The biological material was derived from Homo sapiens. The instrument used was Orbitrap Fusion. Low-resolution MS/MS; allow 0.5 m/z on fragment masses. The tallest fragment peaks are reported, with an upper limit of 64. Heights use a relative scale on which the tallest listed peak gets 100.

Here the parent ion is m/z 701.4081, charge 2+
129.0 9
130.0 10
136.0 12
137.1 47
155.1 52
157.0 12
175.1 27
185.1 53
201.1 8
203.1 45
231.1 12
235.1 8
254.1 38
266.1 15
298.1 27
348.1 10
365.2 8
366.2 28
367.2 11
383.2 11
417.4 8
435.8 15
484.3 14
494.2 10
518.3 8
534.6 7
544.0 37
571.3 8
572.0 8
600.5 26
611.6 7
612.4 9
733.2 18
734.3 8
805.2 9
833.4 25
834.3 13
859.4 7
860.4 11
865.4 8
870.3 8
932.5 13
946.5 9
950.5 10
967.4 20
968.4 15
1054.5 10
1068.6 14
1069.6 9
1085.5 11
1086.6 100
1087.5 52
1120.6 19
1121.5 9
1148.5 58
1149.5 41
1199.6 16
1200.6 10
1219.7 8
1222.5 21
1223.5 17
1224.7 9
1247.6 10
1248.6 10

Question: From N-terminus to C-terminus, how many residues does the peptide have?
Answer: Number of residues: 12.

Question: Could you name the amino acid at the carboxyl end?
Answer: Lysine, i.e. K.

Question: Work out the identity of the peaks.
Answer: y1 +K(+8.01) at 155.1; y2 +V at 254.1; y3 +E at 383.2; y4 +T at 484.3; y7 +R(+10.01)PL at 860.4; y9 +PE at 1086.6; y9 2+ at 544.0; y10 +L at 1199.6; y10 2+ at 600.5; b2 +TT at 203.1; b10 at 1148.5; b11 +V at 1247.6; y1-H2O at 137.1; y3-H2O at 365.2; y3-NH3 at 366.2; y9-H2O at 1068.6; y9-H2O 2+ at 534.6; b2-H2O at 185.1; b3-H2O at 298.1; a2 at 175.1; a10 at 1120.6; a11 at 1219.7; y9 13C at 1087.5; b10 13C at 1149.5; y10 13C at 1200.6

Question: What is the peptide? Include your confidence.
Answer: TTLPER(+10.01)PLTEVK(+8.01) (0.99)